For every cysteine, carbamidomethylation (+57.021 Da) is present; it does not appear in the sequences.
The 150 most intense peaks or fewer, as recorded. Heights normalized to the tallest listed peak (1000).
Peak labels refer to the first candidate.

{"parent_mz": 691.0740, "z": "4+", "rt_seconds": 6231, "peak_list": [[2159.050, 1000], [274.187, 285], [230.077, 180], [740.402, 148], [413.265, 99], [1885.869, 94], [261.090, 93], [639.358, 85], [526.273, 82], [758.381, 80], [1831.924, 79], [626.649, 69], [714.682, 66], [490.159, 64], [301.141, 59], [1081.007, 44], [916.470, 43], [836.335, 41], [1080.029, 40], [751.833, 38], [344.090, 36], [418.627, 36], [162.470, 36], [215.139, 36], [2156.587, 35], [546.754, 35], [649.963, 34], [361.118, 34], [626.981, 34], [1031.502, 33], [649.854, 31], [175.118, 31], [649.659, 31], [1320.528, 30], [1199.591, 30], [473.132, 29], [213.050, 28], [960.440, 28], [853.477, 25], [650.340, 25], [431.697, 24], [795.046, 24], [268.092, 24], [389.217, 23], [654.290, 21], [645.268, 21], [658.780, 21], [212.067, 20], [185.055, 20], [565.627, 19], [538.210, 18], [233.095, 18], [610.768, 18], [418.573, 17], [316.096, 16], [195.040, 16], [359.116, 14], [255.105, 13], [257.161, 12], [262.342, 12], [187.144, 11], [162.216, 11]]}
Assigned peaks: 175.118 y1 | 274.187 y2 | 389.217 y3 | 526.273 y4 | 639.358 y5 | 740.402 y6 | 853.477 y7 | 1199.591 y11 | 1831.924 y16 | 916.470 y16^2+ | 649.659 y17^3+ | 1031.502 y18^2+ | 2159.050 y19 | 1080.029 y19^2+ | 230.077 b2 | 361.118 b3 | 490.159 b4 | 257.161 y2-17 | 212.067 b2-18 | 213.050 b2-17 | 344.090 b3-17 | 473.132 b4-17 | 658.780 b11-18^2+ | 187.144 int. LT-28 | 215.139 int. LT | 233.095 int. ME-28 | 261.090 int. ME
Peptide: DNMELPDDTRFEVGSDSLTIHDVR
Certainty: very strong
Modified residues: none
Precursor mass error: +0.3 ppm
Share of listed intensity explained: 68%
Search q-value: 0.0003
Observed mass: 2760.267 Da
Order taken from the database: D1-N2, T9-V13, G14-S17

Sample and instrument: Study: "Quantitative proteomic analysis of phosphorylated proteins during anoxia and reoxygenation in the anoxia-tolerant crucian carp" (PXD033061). The sample is from Carassius carassius. Experimental condition: material: brain; extract: phosphopeptides (TiO2 enrichment). Digestion enzyme: trypsin. The data come from Q Exactive.